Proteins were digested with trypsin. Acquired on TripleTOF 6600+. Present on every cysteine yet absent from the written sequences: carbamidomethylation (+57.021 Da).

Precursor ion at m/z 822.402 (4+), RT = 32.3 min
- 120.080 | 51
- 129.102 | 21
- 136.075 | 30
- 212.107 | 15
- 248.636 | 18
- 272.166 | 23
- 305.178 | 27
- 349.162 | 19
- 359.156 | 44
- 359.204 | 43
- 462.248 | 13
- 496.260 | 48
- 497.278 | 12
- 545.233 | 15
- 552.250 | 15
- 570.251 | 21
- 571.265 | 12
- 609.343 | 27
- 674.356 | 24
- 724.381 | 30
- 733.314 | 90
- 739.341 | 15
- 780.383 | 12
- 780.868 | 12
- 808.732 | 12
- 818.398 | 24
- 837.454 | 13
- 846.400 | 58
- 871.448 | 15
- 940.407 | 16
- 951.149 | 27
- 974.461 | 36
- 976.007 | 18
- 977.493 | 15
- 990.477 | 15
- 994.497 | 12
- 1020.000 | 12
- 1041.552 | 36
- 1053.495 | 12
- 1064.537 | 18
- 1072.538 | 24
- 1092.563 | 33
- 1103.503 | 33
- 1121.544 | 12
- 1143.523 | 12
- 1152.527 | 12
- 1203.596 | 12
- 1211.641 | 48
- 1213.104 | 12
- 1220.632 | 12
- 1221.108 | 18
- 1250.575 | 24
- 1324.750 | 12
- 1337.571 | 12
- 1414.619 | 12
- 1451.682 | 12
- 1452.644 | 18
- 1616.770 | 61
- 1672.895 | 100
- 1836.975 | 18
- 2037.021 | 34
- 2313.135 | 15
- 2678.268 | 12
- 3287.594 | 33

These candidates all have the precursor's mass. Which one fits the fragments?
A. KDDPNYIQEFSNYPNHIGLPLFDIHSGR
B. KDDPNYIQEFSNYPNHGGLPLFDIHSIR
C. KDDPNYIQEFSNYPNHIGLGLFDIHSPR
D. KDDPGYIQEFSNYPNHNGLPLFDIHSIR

Result: C, KDDPNYIQEFSNYPNHIGLGLFDIHSPR. Compare the matched b and y ions: 17 for A, 15 for B, 25 for C and 2 for D.

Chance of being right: 0.99
Fragment matches:
| m/z | ion |
|---|---|
| 359.20 | y3 |
| 496.26 | y4 |
| 248.64 | y4^2 |
| 609.34 | y5 |
| 305.18 | y5^2 |
| 724.38 | y6 |
| 871.45 | y7 |
| 1041.55 | y9 |
| 1211.64 | y11 |
| 1324.75 | y12 |
| 1672.90 | y15 |
| 2037.02 | y18 |
| 1092.56 | y19^2 |
| 2313.14 | y20 |
| 1221.11 | y21^2 |
| 1053.50 | y27^3 |
| 359.16 | b3 |
| 570.25 | b5 |
| 733.31 | b6 |
| 846.40 | b7 |
| 974.46 | b8 |
| 1103.50 | b9 |
| 552.25 | b9^2 |
| 1250.58 | b10 |
| 2678.27 | b23 |
| 1143.52 | b20-17^2 |
| 349.16 | internal PNH |
| 462.25 | internal PNHI |
| 120.08 | Imm-F |
| 136.08 | Imm-Y |